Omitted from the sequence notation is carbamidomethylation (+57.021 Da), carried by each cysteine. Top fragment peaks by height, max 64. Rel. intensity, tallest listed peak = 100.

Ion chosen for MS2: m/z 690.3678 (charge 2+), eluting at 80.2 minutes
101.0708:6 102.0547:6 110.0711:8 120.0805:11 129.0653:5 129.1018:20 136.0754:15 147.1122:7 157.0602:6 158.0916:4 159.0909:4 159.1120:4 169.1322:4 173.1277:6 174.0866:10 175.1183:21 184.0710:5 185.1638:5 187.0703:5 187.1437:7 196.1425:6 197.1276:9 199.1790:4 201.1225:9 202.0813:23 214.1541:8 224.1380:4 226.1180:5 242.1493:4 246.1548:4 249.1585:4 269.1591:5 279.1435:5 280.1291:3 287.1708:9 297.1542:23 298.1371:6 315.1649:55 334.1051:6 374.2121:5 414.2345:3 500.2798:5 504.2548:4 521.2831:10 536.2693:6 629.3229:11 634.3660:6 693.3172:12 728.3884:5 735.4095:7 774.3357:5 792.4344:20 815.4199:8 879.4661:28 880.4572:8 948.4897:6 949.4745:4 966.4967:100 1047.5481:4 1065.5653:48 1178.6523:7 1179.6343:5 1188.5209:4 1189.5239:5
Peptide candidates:
* NSLVSSGTLFQAR, probability 99%
PTMs: none; Elemental formula: C59H98N18O20; Theoretical neutral mass: 1378.7205 Da; Share of listed intensity explained: 66%; Bond coverage: 11 of 12
Ion assignments:
101.0708 6 imm Q
102.0547 6 ?
110.0711 8 ?
120.0805 11 imm F
129.0653 5 ?
129.1018 20 ?
136.0754 15 ?
147.1122 7 ?
157.0602 6 ?
158.0916 4 y1-17
159.0909 4 ?
159.1120 4 ?
169.1322 4 ?
173.1277 6 SL-28 internal
174.0866 10 a2
175.1183 21 y1
184.0710 5 b2-18
185.1638 5 ?
187.0703 5 ?
187.1437 7 ?
196.1425 6 ?
197.1276 9 ?
199.1790 4 ?
201.1225 9 SL internal
202.0813 23 b2
214.1541 8 ?
224.1380 4 ?
226.1180 5 ?
242.1493 4 ?
246.1548 4 y2
249.1585 4 ?
269.1591 5 ?
279.1435 5 ?
280.1291 3 ?
287.1708 9 a3
297.1542 23 b3-18
298.1371 6 b3-17
315.1649 55 b3
334.1051 6 ?
374.2121 5 y3
414.2345 3 b4
500.2798 5 ?
504.2548 4 y4-17
521.2831 10 y4
536.2693 6 ?
629.3229 11 ?
634.3660 6 y5
693.3172 12 ?
728.3884 5 ?
735.4095 7 y6
774.3357 5 ?
792.4344 20 y7
815.4199 8 ?
879.4661 28 y8
880.4572 8 ?
948.4897 6 y9-18
949.4745 4 y9-17
966.4967 100 y9
1047.5481 4 y10-18
1065.5653 48 y10
1178.6523 7 y11
1179.6343 5 ?
1188.5209 4 ?
1189.5239 5 ?

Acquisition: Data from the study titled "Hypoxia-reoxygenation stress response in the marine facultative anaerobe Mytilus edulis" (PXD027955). Taxon: Mytilus edulis. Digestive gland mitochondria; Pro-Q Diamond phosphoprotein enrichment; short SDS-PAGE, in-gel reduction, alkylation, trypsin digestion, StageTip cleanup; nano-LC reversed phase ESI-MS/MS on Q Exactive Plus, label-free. Recorded for this sample: material: digestive gland mitochondria; extract: phosphoprotein enrichment; treatment: normoxic control. Protein digestion was performed with trypsin.